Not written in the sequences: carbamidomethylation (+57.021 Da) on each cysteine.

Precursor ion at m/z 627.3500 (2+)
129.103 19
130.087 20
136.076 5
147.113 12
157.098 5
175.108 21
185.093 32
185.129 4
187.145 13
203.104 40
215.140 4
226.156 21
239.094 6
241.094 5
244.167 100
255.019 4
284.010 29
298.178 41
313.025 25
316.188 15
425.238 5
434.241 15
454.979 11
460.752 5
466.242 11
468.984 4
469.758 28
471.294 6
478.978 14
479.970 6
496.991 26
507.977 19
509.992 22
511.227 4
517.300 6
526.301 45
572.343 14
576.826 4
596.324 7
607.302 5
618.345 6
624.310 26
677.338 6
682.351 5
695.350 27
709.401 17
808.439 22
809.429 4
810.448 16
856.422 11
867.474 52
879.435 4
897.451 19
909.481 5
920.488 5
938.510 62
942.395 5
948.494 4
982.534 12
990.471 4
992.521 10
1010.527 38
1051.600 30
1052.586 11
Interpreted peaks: 147.113: y1 +K | 244.167: y2 +P | 471.294: y4 +NI | 572.343: y5 +T | 709.401: y6 +H | 810.448: y7 +T | 867.474: y8 +G | 434.241: y8^2 | 938.510: y9 +A | 469.758: y9^2 | 1051.600: y10 +L | 526.301: y10^2 | 576.826: y11^2 +T | 203.104: b2 +TT | 316.188: b3 +L | 682.351: b7 | 897.451: b9 +TN | 1010.527: b10 +I | 129.103: y1-18 | 130.087: y1-17 | 226.156: y2-18 | 425.238: y8-18^2 | 460.752: y9-18^2 | 517.300: y10-18^2 | 185.093: b2-18 | 298.178: b3-18 | 879.435: b9-18 | 992.521: b10-18 | 175.108: a2 | 982.534: a10 | 618.345: parent-18^2 | 185.129: LA internal | 187.145: TL-28 internal | 215.140: TL internal | 466.242: HTNI internal
Best candidate: TTLAGTHTNIPK 99%
Modifications: none
Elemental formula: C54H92N16O18
Bonds covered: 11 of 11
Source protein: Dipeptidase 1 (DPEP1, P16444)
Residues: 59-70
Organism: Homo sapiens
Precursor neutral mass: 1252.685 Da
Residues the ladder does not order: none

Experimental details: The sample material stems from Homo sapiens. Fragmented using HCD.